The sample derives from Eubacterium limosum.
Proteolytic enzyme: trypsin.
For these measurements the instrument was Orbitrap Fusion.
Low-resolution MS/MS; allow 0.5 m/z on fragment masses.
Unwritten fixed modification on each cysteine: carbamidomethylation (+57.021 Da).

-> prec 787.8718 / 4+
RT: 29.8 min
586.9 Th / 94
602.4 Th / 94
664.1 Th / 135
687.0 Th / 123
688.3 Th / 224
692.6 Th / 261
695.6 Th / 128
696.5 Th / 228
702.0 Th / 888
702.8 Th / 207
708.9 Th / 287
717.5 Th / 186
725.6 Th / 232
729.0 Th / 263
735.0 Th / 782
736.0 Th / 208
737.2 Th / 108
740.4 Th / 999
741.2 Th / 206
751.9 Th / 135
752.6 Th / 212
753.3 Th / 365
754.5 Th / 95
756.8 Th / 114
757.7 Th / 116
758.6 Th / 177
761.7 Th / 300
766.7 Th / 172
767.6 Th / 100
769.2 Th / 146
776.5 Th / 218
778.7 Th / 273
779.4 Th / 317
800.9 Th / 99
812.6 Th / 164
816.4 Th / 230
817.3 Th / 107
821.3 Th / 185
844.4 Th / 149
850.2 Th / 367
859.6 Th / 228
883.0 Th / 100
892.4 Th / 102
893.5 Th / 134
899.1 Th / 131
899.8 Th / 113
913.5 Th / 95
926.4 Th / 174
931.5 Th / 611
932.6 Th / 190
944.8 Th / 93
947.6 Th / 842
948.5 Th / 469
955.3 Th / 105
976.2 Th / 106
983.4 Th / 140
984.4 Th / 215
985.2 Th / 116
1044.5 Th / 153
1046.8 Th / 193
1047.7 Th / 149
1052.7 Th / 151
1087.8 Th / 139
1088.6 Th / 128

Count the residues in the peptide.
It contains 28 residues.

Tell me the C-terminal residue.
That is arginine (R).

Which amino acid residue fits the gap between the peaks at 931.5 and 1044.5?
The residue mass of leucine or isoleucine (L/I) is 113.1, which matches the gap of 113.0.

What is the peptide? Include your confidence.
STEHFLTDIHGEHEAFNHVMQNASGAIR (prob. 0.99)

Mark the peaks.
y7 = 688.3 | y9 = 947.6 | y14(2+) = 758.6 | y20(3+) = 740.4 | y23(3+) = 850.2 | b5 = 602.4 | b8 = 931.5 | b9 = 1044.5 | b13(2+) = 753.3 | b16(2+) = 926.4 | b18(3+) = 702.0 | b19(3+) = 735.0 | y8 or b7 = 816.4 | b8 isotope = 932.6 | y9 isotope = 948.5

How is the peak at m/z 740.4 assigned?
m/z 740.4 = y20(3+); the last 20 residues (IHGEHEAFNHVMQNASGAIR), charge 3+.

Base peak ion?
m/z 740.4 is assigned as y20(3+), that is, the last 20 residues (IHGEHEAFNHVMQNASGAIR), charge 3+.

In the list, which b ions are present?
b5, b8, b9, b13, b16, b18 and b19.